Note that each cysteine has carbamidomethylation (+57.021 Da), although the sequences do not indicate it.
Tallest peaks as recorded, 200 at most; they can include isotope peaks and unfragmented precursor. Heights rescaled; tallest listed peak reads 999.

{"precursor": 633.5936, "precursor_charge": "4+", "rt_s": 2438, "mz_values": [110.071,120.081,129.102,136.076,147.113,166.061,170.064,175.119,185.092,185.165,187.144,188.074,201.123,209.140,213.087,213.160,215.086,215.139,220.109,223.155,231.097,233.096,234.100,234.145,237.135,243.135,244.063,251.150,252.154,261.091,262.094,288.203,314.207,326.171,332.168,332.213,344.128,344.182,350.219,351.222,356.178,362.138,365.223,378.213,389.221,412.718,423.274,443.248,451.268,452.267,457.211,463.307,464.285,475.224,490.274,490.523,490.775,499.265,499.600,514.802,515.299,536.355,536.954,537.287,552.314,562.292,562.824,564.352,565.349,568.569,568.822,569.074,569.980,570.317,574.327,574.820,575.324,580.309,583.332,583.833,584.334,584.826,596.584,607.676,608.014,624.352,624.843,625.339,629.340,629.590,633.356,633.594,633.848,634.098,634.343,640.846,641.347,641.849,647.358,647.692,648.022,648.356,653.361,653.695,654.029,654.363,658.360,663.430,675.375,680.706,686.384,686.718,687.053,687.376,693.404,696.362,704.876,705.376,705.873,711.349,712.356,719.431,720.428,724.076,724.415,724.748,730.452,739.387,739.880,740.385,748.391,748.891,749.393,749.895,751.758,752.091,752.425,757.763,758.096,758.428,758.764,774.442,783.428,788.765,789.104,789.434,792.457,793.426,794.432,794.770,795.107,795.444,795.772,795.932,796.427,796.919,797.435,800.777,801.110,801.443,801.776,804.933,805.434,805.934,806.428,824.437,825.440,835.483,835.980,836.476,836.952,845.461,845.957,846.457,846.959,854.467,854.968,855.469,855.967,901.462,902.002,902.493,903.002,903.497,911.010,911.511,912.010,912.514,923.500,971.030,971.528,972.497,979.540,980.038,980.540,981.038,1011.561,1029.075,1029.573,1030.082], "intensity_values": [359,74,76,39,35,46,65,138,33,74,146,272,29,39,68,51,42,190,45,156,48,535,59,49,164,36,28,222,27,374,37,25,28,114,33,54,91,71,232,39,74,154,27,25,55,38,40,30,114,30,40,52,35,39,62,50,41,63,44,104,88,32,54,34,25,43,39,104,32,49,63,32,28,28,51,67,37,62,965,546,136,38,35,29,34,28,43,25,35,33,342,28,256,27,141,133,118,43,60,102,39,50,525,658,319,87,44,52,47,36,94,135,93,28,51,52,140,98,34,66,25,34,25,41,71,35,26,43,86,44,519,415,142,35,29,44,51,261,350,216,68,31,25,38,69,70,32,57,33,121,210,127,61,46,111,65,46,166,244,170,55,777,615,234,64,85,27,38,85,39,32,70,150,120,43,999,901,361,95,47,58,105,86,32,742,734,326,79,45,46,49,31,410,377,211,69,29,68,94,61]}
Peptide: METLVHLVLSQDHTIRQQVQR 99%
Elemental formula: C108H183N35O33S; Calculated monoisotopic mass: 2530.3438 Da; Error: +0.6 ppm; Explained intensity: 81%; Observed mass: 2530.345 Da; Residues whose order the peaks leave open: T14-R16, Q17-Q20
Peaks accounted for:
y1 175.119
y5 658.360
y8^2 514.802
y9^2 583.332
y9^3 389.221
y10^2 640.846
y11^2 704.876
y12^2 748.391
y12^3 499.265
y13^2 804.933
y13^3 536.954
y14^2 854.467
y14^3 569.980
y15^2 911.010
y15^3 607.676
y16^2 979.540
y16^3 653.361
y17^2 1029.075
y17^3 686.384
y18^3 724.076
y19^3 757.763
y19^4 568.569
y20^3 800.777
b2 261.091
b3 362.138
b4 475.224
b6 711.349
b6^2 356.178
b7 824.437
b7^2 412.718
b8 923.500
y9-H2O^2 574.327
y9-NH3^2 574.820
y11-NH3^2 696.362
y12-H2O^2 739.387
y12-NH3^2 739.880
y13-H2O^2 795.932
y13-NH3^2 796.427
y14-H2O^2 845.461
y14-NH3^2 845.957
y15-H2O^2 902.002
y15-NH3^2 902.493
y16-NH3^2 971.030
b3-H2O 344.128
b4-H2O 457.211
a2 233.096
p-NH3^4 629.340
p^4 633.594
int(LV-CO) 185.165
int(TL-CO) 187.144
int(LS) 201.123
int(VH-CO) 209.140
int(ET-H2O) 213.087
int(LV) 213.160
int(TL) 215.139
int(HL-CO) 223.155
int(ET) 231.097
int(VH) 237.135
int(HL) 251.150
int(TLV) 314.207
int(ETL-H2O) 326.171
int(ETL) 344.182
int(LVH) 350.219
int(ETLV) 443.248
int(TLVH) 451.268
imm H 110.071
a2 M+1 234.100
int(HL) M+1 252.154
b2 M+1 262.094
int(LVH) M+1 351.222
y12^3 M+1 499.600
y8^2 M+1 515.299
y13^3 M+1 537.287
y19^4 M+1 568.822
y19^4 M+2 569.074
y14^3 M+1 570.317
y9-NH3^2 M+1 575.324
y9^2 M+1 583.833
y9^2 M+2 584.334
y15^3 M+1 608.014
p-NH3^4 M+1 629.590
y10^2 M+1 641.347
y10^2 M+2 641.849
y16^3 M+1 653.695
y16^3 M+2 654.029
y16^3 M+3 654.363
y17^3 M+1 686.718
y17^3 M+2 687.053
y11^2 M+1 705.376
y11^2 M+2 705.873
b6 M+1 712.356
y18^3 M+1 724.415
y18^3 M+2 724.748
y12-NH3^2 M+1 740.385
y12^2 M+1 748.891
y12^2 M+2 749.393
y12^2 M+3 749.895
y19^3 M+1 758.096
y19^3 M+2 758.428
y19^3 M+3 758.764
y20^3 M+1 801.110
y20^3 M+2 801.443
y20^3 M+3 801.776
y13^2 M+1 805.434
y13^2 M+2 805.934
b7 M+1 825.440
y14-NH3^2 M+1 846.457
y14-NH3^2 M+2 846.959
y14^2 M+1 854.968
y14^2 M+2 855.469
y14^2 M+3 855.967
y15-NH3^2 M+1 903.002
y15-NH3^2 M+2 903.497
y15^2 M+1 911.511
y15^2 M+2 912.010
y15^2 M+3 912.514
y16-NH3^2 M+1 971.528
y16^2 M+1 980.038
y16^2 M+2 980.540
y16^2 M+3 981.038
y17^2 M+1 1029.573
y17^2 M+2 1030.082

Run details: The sample: run type: standard. The spectra were recorded with HCD fragmentation. Sample: chemically synthesised peptides.